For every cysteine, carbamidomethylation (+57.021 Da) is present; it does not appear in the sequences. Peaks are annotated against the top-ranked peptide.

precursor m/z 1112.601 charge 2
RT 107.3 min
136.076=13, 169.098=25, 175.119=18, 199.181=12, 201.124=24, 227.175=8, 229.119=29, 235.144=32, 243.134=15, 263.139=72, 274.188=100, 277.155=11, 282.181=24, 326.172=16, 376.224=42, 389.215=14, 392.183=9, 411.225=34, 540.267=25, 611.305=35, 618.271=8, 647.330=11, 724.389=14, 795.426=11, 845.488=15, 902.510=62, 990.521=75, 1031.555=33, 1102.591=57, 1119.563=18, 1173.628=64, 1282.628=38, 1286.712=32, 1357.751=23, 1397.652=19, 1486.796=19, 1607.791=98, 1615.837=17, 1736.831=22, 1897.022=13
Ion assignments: 169.098 is internal PA, 175.119 is y1, 201.124 is a2, 229.119 is b2, 243.134 is internal LE, 274.188 is y2, 282.181 is internal PAL, 389.215 is y3, 411.225 is internal PALE, 540.267 is internal PALEE, 611.305 is internal PALEEA, 845.488 is y7, 902.510 is y8, 1031.555 is y9, 1102.591 is y10, 1173.628 is y11, 1286.712 is y12, 1357.751 is y13, 1486.796 is y14, 1615.837 is y15, 1897.022 is y18
Possible identities:
  EVVPALEEALAAEGPFLVDVR - 99%
Modifications: none; Formula: C101H162N24O32; Theoretical neutral mass: 2223.1787 Da; Backbone bonds with an ion: 14 of 20; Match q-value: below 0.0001; Neutral mass: 2223.187 Da; Stretches of unproven order: E1-V2, P4-L6, P15-V18

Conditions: The sample originates from Moorella thermoacetica ATCC 39073. Recorded for this sample: strain: ATCC 39073. Digested with trypsin. Precursors were fragmented using HCD; instrument: Orbitrap Fusion Lumos.